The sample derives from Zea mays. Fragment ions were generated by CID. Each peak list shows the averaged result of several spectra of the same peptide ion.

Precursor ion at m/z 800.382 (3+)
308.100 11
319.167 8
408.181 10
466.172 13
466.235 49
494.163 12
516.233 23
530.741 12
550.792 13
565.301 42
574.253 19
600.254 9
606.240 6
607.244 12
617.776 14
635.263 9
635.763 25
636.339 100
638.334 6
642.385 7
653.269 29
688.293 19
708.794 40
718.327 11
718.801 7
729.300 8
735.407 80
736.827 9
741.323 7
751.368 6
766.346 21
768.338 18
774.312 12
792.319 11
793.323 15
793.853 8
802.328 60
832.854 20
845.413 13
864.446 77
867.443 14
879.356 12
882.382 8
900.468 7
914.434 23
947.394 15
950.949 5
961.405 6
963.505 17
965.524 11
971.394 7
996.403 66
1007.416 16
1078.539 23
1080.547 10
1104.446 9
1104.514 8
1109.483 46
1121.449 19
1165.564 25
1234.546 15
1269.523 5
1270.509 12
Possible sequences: {"SSPGTSTSSSQNLSDVEVAVFGSR": "99%"}
Formula: C98H159N29O41
Monoisotopic mass: 2398.1248 Da
Cleavages seen: 13 of 23
Residues whose order the peaks leave open: S1-S9, G22-R24
Assignments: y3 (319.167) | y4 (466.235) | y5 (565.301) | b7-H2O (600.254) | y6 (636.339) | y7 (735.407) | b9-H2O (774.312) | b9 (792.319) | y8 (864.446) | b10 (879.356) | y9 (963.505) | b11 (1007.416) | y10 (1078.539) | b12-NH3 (1104.446) | y22-NH3^2 (1104.514) | b12 (1121.449) | y11 (1165.564) | b13 (1234.546)